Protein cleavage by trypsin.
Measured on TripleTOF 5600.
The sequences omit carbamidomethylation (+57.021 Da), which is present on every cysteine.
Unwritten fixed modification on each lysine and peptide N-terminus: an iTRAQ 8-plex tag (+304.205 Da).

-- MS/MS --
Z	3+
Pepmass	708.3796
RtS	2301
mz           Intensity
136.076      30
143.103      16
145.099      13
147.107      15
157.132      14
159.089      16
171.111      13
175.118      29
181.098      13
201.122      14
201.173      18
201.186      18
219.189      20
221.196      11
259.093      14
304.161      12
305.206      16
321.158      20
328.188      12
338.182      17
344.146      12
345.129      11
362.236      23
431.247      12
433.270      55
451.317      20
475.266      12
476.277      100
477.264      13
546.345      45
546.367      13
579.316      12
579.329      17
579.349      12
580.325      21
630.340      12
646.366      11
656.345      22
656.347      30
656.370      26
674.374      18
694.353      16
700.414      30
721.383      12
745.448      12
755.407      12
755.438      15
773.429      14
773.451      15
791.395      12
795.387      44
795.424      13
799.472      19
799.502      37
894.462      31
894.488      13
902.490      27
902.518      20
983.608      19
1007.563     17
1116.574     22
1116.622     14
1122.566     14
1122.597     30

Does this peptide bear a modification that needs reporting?
No, none.

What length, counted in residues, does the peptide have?
Peptide length = 16 residues.

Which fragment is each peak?
mz,ion
476.277,b2+
795.387,y6+
894.462,y7+
136.076,imm Y
175.118,y1+
902.490,b6+
656.370,b4-H2O+
362.236,b1+
1116.574,b8+
321.158,y2-NH3+
674.374,b4+
579.329,y4+
1007.563,y8+
338.182,y2+
694.353,y5+
773.451,b5+
755.438,b5-H2O+
1122.566,y9+
344.146,internal EVD
328.188,internal VEV
745.448,a5+

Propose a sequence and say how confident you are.
* GNPTVEVDLVTDQLYR - firm, 99%

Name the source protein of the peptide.
phosphopyruvate hydratase (Ahy_B10g105156, A0A444X7E6), residues 77 to 92 (not unique: other genes encoding it, 1).

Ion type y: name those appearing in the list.
y1, y2, y4, y5, y6, y7, y8 and y9.